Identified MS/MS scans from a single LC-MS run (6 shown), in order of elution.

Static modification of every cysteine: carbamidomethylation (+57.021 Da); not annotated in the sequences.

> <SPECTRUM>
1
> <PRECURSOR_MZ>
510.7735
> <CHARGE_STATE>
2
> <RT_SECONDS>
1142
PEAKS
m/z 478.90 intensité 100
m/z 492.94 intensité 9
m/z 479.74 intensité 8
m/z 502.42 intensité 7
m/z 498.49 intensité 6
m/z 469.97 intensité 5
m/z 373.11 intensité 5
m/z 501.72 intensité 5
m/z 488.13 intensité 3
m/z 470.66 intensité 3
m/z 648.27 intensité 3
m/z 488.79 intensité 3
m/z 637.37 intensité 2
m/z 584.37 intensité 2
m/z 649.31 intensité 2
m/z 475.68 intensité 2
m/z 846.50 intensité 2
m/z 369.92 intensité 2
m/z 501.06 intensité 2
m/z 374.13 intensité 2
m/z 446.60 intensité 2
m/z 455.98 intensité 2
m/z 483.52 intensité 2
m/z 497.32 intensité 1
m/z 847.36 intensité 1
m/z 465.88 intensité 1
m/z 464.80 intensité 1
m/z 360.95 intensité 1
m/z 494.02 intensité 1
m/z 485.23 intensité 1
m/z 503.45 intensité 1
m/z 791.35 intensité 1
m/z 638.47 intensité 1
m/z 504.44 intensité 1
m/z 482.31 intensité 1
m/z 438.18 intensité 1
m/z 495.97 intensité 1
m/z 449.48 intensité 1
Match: RTDNM[+15.9949]IVR
Match confidence: highly likely
Precursor error: +13.9 ppm
Residues the ladder does not order: R1-D3, N4-R8
Interpreted peaks:
* 373.11 = b3
* 501.72 = prec-H2O++
* 648.27 = y5

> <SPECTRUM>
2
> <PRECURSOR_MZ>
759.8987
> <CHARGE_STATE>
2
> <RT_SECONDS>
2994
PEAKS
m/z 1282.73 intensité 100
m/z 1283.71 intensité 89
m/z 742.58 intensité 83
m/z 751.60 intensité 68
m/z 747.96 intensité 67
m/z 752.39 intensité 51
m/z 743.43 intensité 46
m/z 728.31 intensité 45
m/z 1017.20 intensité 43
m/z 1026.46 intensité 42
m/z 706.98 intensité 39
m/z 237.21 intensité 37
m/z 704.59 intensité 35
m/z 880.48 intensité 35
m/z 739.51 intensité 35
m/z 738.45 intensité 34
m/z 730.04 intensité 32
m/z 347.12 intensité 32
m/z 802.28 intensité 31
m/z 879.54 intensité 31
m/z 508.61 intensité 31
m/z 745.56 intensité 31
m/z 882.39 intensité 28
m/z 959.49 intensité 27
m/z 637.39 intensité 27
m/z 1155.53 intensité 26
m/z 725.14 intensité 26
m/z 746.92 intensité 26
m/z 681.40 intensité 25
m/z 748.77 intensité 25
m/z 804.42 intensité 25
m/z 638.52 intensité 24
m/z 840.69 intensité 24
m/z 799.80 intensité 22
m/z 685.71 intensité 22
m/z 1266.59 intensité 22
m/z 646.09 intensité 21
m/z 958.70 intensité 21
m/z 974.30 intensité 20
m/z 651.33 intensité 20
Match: HVQQFLEEGYLR
Match confidence: highly likely
Precursor error: +13.3 ppm
Residues the ladder does not order: H1-V2, L6-E7, E8-R12
Interpreted peaks:
* 1282.73 = y10
* 1283.71 = y10 isotope
* 1026.46 = y8
* 237.21 = b2
* 879.54 = y7
* 882.39 = b7
* 637.39 = y5

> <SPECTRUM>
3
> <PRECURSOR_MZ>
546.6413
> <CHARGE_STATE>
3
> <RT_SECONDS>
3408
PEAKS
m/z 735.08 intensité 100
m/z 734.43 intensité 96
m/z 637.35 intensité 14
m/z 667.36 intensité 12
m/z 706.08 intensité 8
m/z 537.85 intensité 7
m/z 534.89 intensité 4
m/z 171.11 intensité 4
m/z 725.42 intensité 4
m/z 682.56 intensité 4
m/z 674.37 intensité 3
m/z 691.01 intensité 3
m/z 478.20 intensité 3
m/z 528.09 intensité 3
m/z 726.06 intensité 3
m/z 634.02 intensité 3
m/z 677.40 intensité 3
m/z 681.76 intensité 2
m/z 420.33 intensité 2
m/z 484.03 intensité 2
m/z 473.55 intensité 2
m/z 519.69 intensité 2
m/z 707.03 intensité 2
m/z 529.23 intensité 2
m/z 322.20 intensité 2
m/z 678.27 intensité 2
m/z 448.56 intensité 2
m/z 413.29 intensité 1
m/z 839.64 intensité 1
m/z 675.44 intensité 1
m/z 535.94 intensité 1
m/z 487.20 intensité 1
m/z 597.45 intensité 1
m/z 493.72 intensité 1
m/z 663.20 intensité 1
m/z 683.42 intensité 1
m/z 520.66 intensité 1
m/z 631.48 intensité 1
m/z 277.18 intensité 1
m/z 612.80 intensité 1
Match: GLGGSDAALTLGELHVK
Match confidence: highly likely
Precursor error: +14.4 ppm
Residues the ladder does not order: G1-L2, D6-L11, G12-K17
Interpreted peaks:
* 734.43 = y15++
* 706.08 = y14++
* 171.11 = b2
* 682.56 = y6
* 634.02 = y12++
* 677.40 = y13++
* 683.42 = y6 isotope

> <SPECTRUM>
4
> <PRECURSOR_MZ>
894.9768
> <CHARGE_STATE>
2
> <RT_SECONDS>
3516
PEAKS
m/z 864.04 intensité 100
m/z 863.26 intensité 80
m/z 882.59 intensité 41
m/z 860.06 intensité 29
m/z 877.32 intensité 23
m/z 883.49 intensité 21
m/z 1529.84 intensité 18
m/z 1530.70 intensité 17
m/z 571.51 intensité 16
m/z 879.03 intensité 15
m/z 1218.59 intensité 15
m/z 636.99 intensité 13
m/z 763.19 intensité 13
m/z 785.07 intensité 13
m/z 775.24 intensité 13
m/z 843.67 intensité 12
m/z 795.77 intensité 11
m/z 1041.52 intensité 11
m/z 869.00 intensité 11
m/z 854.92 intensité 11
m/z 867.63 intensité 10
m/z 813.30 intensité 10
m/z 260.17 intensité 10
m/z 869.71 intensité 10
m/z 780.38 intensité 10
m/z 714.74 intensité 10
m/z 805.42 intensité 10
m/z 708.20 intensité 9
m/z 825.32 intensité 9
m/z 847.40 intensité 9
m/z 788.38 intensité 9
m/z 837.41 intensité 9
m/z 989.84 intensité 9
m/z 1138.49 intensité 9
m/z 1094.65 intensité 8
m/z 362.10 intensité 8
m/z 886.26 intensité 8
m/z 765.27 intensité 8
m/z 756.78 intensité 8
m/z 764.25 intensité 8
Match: M[+15.9949]VDMLNAGEKLPVDLK
Match confidence: highly likely
Other candidates: MVDM[+15.9949]LNAGEKLPVDLK (less likely)
Precursor error: +12.8 ppm
Residues the ladder does not order: M1-D3, M4-L11, P12-D14, L15-K16
Interpreted peaks (best match):
* 1529.84 = b14
* 1530.70 = b14 isotope
* 571.51 = y5
* 1218.59 = b11
* 763.19 = y14-H2O++ or a7
* 260.17 = y2
* 714.74 = y13++
* 362.10 = b3
* 886.26 = prec-H2O++

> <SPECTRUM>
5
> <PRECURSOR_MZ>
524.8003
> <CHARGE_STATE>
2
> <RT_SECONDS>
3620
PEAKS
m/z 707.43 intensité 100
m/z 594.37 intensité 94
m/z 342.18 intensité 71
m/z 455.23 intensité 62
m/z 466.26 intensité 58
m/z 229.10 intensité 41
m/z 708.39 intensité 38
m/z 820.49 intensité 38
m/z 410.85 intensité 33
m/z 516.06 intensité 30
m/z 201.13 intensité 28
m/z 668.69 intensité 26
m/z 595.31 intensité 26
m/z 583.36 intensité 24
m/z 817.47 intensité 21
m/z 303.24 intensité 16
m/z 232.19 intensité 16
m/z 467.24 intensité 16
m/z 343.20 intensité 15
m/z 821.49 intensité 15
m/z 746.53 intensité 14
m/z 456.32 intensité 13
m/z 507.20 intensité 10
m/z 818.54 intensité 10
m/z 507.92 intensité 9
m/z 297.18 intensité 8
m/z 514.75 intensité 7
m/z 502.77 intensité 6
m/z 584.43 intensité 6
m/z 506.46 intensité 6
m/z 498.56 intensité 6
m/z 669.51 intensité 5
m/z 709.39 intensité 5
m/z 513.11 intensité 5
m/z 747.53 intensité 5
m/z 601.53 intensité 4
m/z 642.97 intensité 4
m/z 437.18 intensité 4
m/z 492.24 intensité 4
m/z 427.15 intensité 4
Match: DLLLQYAGR
Match confidence: almost certain
Precursor error: +14.1 ppm
Residues the ladder does not order: D1-L2, G8-R9
Interpreted peaks:
* 707.43 = y6
* 594.37 = y5
* 342.18 = b3
* 455.23 = b4
* 466.26 = y4
* 229.10 = b2
* 708.39 = y6 isotope
* 820.49 = y7
* 410.85 = y7++
* 516.06 = prec-H2O++
* 201.13 = a2
* 595.31 = y5 isotope
* 583.36 = b5
* 817.47 = b7
* 303.24 = y3
* 232.19 = y2
* 467.24 = y4 isotope
* 821.49 = y7 isotope
* 746.53 = b6
* 456.32 = b4 isotope
* 818.54 = b7 isotope
* 584.43 = b5 isotope
* 747.53 = b6 isotope
* 437.18 = b4-H2O

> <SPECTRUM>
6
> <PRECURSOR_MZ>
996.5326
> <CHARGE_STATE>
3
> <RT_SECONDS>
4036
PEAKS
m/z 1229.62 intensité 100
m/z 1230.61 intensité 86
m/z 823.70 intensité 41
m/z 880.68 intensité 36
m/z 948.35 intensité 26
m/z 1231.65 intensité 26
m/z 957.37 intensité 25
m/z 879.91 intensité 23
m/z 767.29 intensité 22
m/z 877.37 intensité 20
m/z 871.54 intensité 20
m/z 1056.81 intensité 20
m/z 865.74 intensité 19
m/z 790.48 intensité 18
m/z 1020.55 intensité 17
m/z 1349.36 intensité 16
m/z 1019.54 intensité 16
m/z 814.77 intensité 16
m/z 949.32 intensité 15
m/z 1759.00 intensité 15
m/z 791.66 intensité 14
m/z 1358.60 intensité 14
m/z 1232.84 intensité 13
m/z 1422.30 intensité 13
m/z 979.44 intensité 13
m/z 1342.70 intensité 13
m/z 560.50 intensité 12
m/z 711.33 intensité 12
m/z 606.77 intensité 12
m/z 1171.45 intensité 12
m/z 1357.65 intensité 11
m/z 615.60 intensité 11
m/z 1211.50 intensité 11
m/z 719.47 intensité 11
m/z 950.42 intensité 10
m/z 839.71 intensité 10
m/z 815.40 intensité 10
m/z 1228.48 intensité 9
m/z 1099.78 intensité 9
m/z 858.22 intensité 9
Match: FINTM[+15.9949]TQKPVVEQLLPLAASDDEGVQK
Match confidence: highly likely
Precursor error: +14.7 ppm
Residues the ladder does not order: F1-Q13, P16-L17, D21-V25, Q26-K27
Interpreted peaks:
* 1229.62 = y12
* 1230.61 = y12 isotope
* 823.70 = b14++
* 948.35 = y9
* 879.91 = b15++
* 767.29 = b13++
* 877.37 = y8
* 790.48 = y7
* 1020.55 = b18++
* 1019.54 = y10
* 949.32 = y9 isotope
* 1759.00 = b15
* 1342.70 = y13
* 1357.65 = b25++
* 615.60 = y12++
* 719.47 = y14-H2O++
* 1099.78 = b20++

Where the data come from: Label-free quantitative proteomics of the free-living diazotroph Azotobacter chroococcum grown under nitrogen-fixing (diazotrophic) and/or phosphorus-mobilizing conditions. Cells were sampled at matched growth and consumption rates to compare proteome changes between conditions. The dataset was later reanalysed to test how statistical methods affect functional enrichment. Cells washed in phosphate buffer, sonicated, proteins precipitated with 2D Clean-Up kit, resuspended in urea buffer; label-free LC-MS/MS on Orbitrap Fusion. Recorded for this sample: organism: Azotobacter chroococcum; strain: NCIMB 8003; material: cells. Protease used: trypsin. Instrument: Orbitrap Fusion (fragmentation by CID). The fragment scans are low resolution (about ±0.5 m/z).